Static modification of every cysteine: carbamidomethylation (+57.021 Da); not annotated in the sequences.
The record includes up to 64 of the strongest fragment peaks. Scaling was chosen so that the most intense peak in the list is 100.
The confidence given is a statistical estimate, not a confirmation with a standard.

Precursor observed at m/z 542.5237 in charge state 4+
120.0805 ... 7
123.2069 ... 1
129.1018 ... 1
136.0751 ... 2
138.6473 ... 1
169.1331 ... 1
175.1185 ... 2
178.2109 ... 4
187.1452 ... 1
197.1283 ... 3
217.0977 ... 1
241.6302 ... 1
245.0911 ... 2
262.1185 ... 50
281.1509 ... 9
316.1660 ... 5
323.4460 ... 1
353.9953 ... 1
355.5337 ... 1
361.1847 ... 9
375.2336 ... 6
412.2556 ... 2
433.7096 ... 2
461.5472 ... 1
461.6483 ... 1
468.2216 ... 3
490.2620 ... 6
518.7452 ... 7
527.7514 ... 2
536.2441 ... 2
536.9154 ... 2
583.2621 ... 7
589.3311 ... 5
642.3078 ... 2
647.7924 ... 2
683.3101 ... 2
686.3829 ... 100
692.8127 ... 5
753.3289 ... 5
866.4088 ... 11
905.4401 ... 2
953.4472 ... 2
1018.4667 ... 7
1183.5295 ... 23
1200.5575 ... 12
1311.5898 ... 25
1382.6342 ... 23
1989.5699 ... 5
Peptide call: HRTDNEISTEQAVPVDSLR
How sure: near certain
Precursor mass error: -0.4 ppm | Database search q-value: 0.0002 | Source protein: Cytochrome b-c1 complex subunit Rieske, mitochondrial (LOC113493136, A0A7E5VEM5) | Residues: 175-193 | Measured neutral mass: 2166.066 Da
What each peak is: internal VP-CO (169.13); y_1+ (175.12); internal VP (197.13); y_3+ (375.23); b_7++ (433.71); b_12+++ (461.55); b_8-H2O++ (468.22); y_4+ (490.26); b_9-H2O++ (518.75); b_9++ (527.75); b_10-H2O++ (583.26); y_5+ (589.33); b_11-NH3++ (647.79); b_12-NH3++ (683.31); y_6+ (686.38); b_6+ (753.33); b_7+ (866.41); b_8+ (953.45); b_10+ (1183.53); b_11+ (1311.59); b_12+ (1382.63)

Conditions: Species in the dataset: Spodoptera frugiperda and Trichoplusia ni. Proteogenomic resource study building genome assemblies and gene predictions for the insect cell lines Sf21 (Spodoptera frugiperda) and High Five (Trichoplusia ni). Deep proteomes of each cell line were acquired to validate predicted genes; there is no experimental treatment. Proteins were proteolysed with trypsin. The peak lists were processed by MaxQuant, which moves fragments of known charge to their 1+ m/z.